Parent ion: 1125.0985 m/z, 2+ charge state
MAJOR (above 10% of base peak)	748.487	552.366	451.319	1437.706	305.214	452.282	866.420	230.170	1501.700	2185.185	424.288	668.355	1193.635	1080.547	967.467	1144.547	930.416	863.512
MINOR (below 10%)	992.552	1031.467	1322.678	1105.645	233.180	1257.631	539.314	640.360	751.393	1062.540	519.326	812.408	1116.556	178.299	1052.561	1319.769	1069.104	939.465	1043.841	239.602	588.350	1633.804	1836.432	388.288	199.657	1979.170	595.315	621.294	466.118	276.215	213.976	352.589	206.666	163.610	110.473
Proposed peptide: (tmtpro)-FSEM(ox)DTLLEDPVTK(tmtpro)
Conf.: 99%
Monoisotopic mass: 2248.1794 Da
Mass error: +1.4 ppm
From protein: V-type proton ATPase 116 kDa subunit a 4 (Atp6v0a4, Q920R6)
Residues: 201-214
Observed mass: 2248.182 Da
Residues whose order the peaks leave open: M4-D5, P11-V12
Fragment ions: 451.319 -> y1 +K(tmtpro), 552.366 -> y2 +T, 748.487 -> y4 +PV, 863.512 -> y5 +D, 992.552 -> y6 +E, 1105.645 -> y7 +L, 1319.769 -> y9 +TL, 452.282 -> b1 +(tmtpro)-F, 539.314 -> b2 +S, 668.355 -> b3 +E, 930.416 -> b5 +M(ox)D, 1031.467 -> b6 +T, 1144.547 -> b7 +L, 1257.631 -> b8 +L, 1501.700 -> b10 +ED, 751.393 -> b4-CH4SO, 866.420 -> b5-CH4SO, 967.467 -> b6-CH4SO, 1080.547 -> b7-CH4SO, 1193.635 -> b8-CH4SO, 1322.678 -> b9-CH4SO, 1437.706 -> b10-CH4SO, 424.288 -> a1, 640.360 -> a3, 1116.556 -> a7, 305.214 -> cleaved tag

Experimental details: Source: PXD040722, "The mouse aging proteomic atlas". Source species: Mus musculus. The sample: strain: C57BL/6J; genotype: wild type; mixed in run: ages 6, 15, 24 and 30 months. Protein digestion was performed with trypsin. Instrument | Orbitrap Fusion Lumos.